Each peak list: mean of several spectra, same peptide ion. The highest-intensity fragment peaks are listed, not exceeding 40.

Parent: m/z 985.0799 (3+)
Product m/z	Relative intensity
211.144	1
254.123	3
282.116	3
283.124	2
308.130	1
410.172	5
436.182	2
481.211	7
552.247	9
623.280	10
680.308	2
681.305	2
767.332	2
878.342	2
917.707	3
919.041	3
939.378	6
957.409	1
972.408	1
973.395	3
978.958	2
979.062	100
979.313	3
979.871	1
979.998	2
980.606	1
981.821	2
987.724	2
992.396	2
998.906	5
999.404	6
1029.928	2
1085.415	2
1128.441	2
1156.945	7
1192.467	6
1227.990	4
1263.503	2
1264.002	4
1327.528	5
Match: W[Oxidation]PGAAAAGSGDPLEDFC[Carbamidomethyl]KDNPETDEC[Carbamidomethyl]K
P(correct): 0.90
Backbone bonds with an ion: 11 of 26
Marked peaks:
y3: 436.18
y7: 878.34
y8: 992.40
y16++: 998.91
y19++: 1128.44
y20++: 1156.95
y21++: 1192.47
y22++: 1227.99
y23++: 1263.50
y25++: 1327.53
y26+++: 917.71
b11: 957.41
b2-H2O: 282.12
b4-H2O: 410.17
b5-H2O: 481.21
b6-H2O: 552.25
b7-H2O: 623.28
b8-H2O: 680.31
b9-H2O: 767.33
b11-H2O: 939.38
b19-H2O++: 972.41
b20-NH3++: 1029.93
precursor-H2O+++: 979.06
int(PL): 211.14
y16++ iso1: 999.40
y23++ iso1: 1264.00

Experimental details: The sample was prepared from Zea mays. Fragment ions were generated by CID.